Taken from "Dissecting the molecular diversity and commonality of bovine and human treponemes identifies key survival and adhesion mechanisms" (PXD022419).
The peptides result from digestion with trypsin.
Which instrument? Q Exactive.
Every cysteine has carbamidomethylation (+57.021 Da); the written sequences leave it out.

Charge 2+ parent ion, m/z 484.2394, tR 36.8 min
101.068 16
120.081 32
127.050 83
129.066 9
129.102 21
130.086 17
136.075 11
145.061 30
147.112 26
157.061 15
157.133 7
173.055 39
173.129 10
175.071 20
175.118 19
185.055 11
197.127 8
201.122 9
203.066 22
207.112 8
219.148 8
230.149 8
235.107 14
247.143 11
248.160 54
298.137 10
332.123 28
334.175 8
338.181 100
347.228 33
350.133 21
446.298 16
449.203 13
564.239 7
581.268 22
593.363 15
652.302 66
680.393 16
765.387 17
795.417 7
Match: GDDSFVVTK (prob. 99%)
Theoretical neutral mass: 966.4658 Da; Mass error: -1.6 ppm; Bond coverage: 7 of 8; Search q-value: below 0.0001; From protein: Fluoroacetyl-CoA-specific thioesterase-like domain-containing protein (HMPREF9195_00681, A0AA87NR93); Location: 7-15; Order not fixed by the main ion series: G1-D2
Labelled peaks: y1 (147.11), y2 (248.16), y3 (347.23), y4 (446.30), y5 (593.36), y6 (680.39), y7 (795.42), b2 (173.06), y1-H2O (129.10), y1-NH3 (130.09), y2-H2O (230.15), a2 (145.06), internal-DSF-H2O (332.12), internal-SFV (334.18), internal-DSF (350.13), internal-DSFV (449.20), immonium F (120.08)